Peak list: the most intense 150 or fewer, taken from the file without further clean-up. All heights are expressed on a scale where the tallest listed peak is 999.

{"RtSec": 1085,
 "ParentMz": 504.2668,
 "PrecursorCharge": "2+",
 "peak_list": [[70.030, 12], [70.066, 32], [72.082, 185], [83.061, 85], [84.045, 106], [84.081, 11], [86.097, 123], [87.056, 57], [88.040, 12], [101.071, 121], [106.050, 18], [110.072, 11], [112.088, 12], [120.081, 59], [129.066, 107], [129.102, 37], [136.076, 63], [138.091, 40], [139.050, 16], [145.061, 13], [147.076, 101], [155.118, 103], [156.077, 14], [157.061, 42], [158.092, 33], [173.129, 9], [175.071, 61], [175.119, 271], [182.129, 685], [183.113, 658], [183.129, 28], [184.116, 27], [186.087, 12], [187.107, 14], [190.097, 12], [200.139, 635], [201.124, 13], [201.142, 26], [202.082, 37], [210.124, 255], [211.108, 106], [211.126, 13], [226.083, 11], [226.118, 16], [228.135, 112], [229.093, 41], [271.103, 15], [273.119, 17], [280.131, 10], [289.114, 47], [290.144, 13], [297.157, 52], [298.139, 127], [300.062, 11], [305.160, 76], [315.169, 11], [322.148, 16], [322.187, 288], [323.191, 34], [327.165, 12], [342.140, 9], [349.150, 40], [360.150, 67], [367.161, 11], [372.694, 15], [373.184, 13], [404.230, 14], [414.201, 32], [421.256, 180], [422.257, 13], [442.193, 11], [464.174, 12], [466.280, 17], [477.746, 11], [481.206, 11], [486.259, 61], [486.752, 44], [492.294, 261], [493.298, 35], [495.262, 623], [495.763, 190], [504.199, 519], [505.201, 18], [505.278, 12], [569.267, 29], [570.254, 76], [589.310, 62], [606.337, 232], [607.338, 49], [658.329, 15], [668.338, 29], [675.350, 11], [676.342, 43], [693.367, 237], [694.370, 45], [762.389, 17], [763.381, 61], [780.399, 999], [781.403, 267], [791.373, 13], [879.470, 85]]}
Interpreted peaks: y1 +R 175.119, y2 +F 322.187, y3 +V 421.256, y4 +A 492.294, y5 +N 606.337, y6 +S 693.367, y7 +S 780.399, y8 +V 879.470, b2 +QV 228.135, b3 +S 315.169, y1-NH3 158.092, y2-NH3 305.160, y3-NH3 404.230, y5-NH3 589.310, y6-NH3 676.342, y7-H2O 762.389, y7-NH3 763.381, b2-H2O 210.124, b2-NH3 211.108, b3-H2O 297.157, b3-NH3 298.139, b6-H2O 569.267, b6-NH3 570.254, b7-H2O 668.338, a1 101.071, a2 200.139, p-H2O++ 495.262, int SS-CO 147.076, int SS-H2O 157.061, int SS 175.071, int NA 186.087, int VS 187.107, int SN 202.082, int SSN-H2O 271.103, int SNA 273.119, int SSN 289.114, int SSNA 360.150, imm. V 72.082, imm. Q-NH3 84.045, imm. N 87.056, imm. R-NH3 112.088, imm. F 120.081, a2 isotope 201.142, b2-H2O isotope 211.126, y2 isotope 323.191, y3 isotope 422.257, y4 isotope 493.298, p-H2O++ isotope 495.763, y5 isotope 607.338, y6 isotope 694.370, y7 isotope 781.403
Candidate peptides: {"QVSSNAVFR": "high"}
PTMs: none | Molecular formula: C43H70N14O14 | Theoretical neutral mass: 1006.5196 Da | Error: -0.5 ppm | Matched intensity: 68% | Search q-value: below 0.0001 | Source protein: Fibronectin type III domain protein (MXAN_2561, Q1D993) | Protein's organism: Myxococcus xanthus | Neutral mass: 1006.519 Da

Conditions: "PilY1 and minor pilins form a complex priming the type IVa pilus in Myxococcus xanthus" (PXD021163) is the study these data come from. The sample was prepared from Myxococcus xanthus DK 1622. Sample conditions: strain: DK1622 derivative. Enzyme used for proteolysis: trypsin. Spectra from Q Exactive.